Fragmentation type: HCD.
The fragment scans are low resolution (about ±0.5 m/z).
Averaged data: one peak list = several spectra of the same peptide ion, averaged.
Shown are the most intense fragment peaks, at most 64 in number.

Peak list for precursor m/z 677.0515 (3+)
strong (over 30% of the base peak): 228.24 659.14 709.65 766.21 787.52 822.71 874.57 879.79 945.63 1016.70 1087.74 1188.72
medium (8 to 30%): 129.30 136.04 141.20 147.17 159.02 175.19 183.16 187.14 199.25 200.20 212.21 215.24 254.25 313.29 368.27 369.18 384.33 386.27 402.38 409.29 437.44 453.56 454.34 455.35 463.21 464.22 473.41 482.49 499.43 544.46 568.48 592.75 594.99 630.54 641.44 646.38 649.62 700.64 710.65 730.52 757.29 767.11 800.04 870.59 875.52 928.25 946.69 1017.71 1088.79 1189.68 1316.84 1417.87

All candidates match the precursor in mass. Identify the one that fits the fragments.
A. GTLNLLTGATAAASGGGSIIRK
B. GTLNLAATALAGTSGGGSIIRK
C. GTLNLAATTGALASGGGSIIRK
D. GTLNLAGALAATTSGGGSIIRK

A, sequence GTLNLLTGATAAASGGGSIIRK. Counting the matched b and y ions gives 23 for A, 12 for B, 14 for C and 11 for D.

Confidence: 0.99
What each peak is: b2-H2O = 141.20, y1 = 147.17, b2 = 159.02, b3-H2O = 254.25, b4-H2O = 368.27, b4-NH3 = 369.18, b4 = 386.27, y10++ or y16+++ = 473.41, b5 = 499.43, y12++ = 544.46, y13++ = 594.99, y14++ = 630.54, b15-H2O++ = 641.44, y15++ = 659.14, y16-H2O++ = 700.64, y16++ = 709.65, y7 = 730.52, y17++ = 766.21, y8 = 787.52, y18++ = 822.71, y19-H2O++ = 870.59, y9 = 874.57, y9 13C = 875.52, y19++ = 879.79, y10 = 945.63, y10 13C = 946.69, y11 = 1016.70, y11 13C = 1017.71, y12 = 1087.74, y12 13C = 1088.79, y13 = 1188.72, y13 13C = 1189.68, y15 = 1316.84, y16 = 1417.87